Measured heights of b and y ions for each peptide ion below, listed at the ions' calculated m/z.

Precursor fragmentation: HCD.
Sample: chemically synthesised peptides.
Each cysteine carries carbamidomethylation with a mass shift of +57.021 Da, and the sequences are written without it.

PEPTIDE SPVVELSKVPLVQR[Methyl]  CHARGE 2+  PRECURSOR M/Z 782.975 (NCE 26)
185.092 (3.0) = b2
189.135 (12.0) = y1
284.160 (28.0) = b3
317.193 (4.0) = y2
383.229 (26.0) = b4
512.271 (48.0) = b5
591.864 (15.0) = y10²⁺
625.356 (51.0) = b6
626.398 (100.0) = y5
641.398 (36.0) = y11²⁺
690.932 (20.0) = y12²⁺
712.388 (26.0) = b7
725.467 (88.0) = y6
739.459 (10.0) = y13²⁺
840.483 (26.0) = b8
853.562 (39.0) = y7
939.551 (60.0) = b9
940.594 (90.0) = y8
1053.678 (44.0) = y9
1182.720 (39.0) = y10
1281.789 (13.0) = y11
1376.815 (3.0) = b13

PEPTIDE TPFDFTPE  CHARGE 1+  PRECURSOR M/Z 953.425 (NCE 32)
199.108 (28.0) = b2
245.113 (68.0) = y2
346.176 (30.0) = b3
461.203 (100.0) = b4
608.271 (59.0) = b5
709.319 (50.0) = b6

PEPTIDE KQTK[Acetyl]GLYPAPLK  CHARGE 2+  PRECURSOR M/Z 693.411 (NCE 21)
147.113 (27.0) = y1
257.161 (15.0) = b2
357.250 (82.0) = y3
428.287 (4.0) = y4
525.340 (59.0) = y5
528.314 (13.0) = b4
563.816 (16.0) = b10²⁺
585.336 (4.0) = b5
620.358 (72.0) = b11²⁺
629.364 (100.0) = y11²⁺
688.403 (33.0) = y6
698.420 (26.0) = b6
858.508 (35.0) = y8
861.483 (47.0) = b7
958.536 (6.0) = b8
1028.614 (15.0) = y9
1029.573 (92.0) = b9
1129.662 (76.0) = y10
1239.710 (29.0) = b11
1257.720 (41.0) = y11